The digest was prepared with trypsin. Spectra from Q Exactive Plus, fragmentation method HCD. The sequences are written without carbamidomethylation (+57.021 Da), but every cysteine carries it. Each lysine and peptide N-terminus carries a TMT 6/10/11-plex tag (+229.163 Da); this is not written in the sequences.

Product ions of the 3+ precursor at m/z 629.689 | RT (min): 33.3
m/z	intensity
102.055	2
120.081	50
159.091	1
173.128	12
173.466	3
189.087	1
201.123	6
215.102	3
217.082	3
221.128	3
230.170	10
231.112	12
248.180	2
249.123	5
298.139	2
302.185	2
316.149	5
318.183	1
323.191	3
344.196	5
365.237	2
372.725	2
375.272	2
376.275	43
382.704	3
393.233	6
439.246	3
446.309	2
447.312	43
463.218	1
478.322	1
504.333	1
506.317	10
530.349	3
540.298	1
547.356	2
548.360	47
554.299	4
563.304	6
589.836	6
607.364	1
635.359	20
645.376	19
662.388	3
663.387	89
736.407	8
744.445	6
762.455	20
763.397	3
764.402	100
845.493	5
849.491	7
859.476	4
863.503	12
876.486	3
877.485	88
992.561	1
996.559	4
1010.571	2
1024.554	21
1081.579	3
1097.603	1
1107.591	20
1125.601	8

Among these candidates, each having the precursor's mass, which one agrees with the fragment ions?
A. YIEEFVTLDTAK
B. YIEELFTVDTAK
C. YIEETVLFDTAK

Best fit: B

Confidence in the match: 0.99
Labelled peaks: {"immonium E": 102.06, "immonium F": 120.08, "int. TV-CO": 173.13, "int. DT-CO": 189.09, "int. TV": 201.12, "int. VD": 215.10, "int. DT": 217.08, "int. FT-CO": 221.13, "intact tag": 230.17, "int. FT-H2O": 231.11, "int. FT": 249.12, "int. TVD-H2O": 298.14, "int. TVD": 316.15, "y4-H2O^2": 323.19, "a1": 365.24, "y5-H2O^2": 372.73, "y1": 376.28, "b1": 393.23, "y2": 447.31, "int. FTVD": 463.22, "a2": 478.32, "b2": 506.32, "y3-H2O": 530.35, "y3": 548.36, "a3": 607.36, "b3": 635.36, "y4-H2O": 645.38, "y4": 663.39, "a4": 736.41, "y5-H2O": 744.45, "y5": 762.46, "b4": 764.40, "y6-H2O": 845.49, "a5": 849.49, "b5-H2O": 859.48, "y6": 863.50, "b5": 877.49, "y7-H2O": 992.56, "a6": 996.56, "y7": 1010.57, "b6": 1024.55, "a7": 1097.60, "b7-H2O": 1107.59, "b7": 1125.60}